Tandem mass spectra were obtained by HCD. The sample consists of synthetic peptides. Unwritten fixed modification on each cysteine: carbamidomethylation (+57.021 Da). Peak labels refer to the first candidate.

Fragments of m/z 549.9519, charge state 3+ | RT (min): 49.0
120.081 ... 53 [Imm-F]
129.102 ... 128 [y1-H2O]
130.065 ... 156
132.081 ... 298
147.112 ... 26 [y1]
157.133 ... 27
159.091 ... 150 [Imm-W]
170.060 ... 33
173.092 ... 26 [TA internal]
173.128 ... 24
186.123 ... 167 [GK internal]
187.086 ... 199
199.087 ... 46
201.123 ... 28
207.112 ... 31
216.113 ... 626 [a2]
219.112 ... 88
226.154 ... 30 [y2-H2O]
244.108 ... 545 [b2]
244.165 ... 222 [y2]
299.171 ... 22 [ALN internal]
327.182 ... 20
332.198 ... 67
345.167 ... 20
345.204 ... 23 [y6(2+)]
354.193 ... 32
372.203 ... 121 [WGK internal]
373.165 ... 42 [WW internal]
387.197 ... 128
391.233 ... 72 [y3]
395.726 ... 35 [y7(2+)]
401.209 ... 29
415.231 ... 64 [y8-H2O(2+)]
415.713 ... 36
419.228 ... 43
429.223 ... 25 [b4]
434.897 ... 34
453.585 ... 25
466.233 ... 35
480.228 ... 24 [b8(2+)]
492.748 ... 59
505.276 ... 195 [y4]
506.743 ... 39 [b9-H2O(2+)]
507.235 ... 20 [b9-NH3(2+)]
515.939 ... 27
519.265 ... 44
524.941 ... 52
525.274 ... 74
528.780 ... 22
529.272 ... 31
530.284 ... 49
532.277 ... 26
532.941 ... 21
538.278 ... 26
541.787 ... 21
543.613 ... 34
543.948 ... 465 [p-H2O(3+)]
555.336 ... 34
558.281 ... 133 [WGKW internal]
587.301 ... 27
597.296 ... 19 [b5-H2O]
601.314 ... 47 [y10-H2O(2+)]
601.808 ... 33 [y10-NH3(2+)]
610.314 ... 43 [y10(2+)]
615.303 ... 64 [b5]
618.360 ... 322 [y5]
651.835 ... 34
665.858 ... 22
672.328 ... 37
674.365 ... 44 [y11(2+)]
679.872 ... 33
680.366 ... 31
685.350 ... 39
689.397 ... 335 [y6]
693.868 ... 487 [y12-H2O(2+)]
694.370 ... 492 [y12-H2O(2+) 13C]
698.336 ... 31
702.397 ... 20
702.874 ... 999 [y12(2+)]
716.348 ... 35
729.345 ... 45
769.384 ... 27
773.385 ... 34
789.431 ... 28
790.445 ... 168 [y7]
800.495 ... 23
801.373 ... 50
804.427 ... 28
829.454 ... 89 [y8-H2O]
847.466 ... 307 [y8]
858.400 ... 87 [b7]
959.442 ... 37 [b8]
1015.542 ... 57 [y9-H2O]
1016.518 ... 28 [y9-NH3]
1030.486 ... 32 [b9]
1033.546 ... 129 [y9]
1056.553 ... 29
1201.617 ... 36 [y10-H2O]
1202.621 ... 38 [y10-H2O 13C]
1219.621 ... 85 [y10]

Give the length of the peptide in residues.
It has 14 residues.

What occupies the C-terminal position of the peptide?
Lysine (K).

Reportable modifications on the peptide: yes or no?
No, none to report.

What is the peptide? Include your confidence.
GWGKWWGTALNFPK [confident, 99%]

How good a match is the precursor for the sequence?
Taking 549.9525 as the calculated m/z, the error equals -1.2 ppm.

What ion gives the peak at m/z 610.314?
That peak, m/z 610.314, is y10(2+): the last 10 residues (WWGTALNFPK), charge 2+.

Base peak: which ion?
Peak at m/z 702.874, assigned y12(2+): the last 12 residues (GKWWGTALNFPK), charge 2+.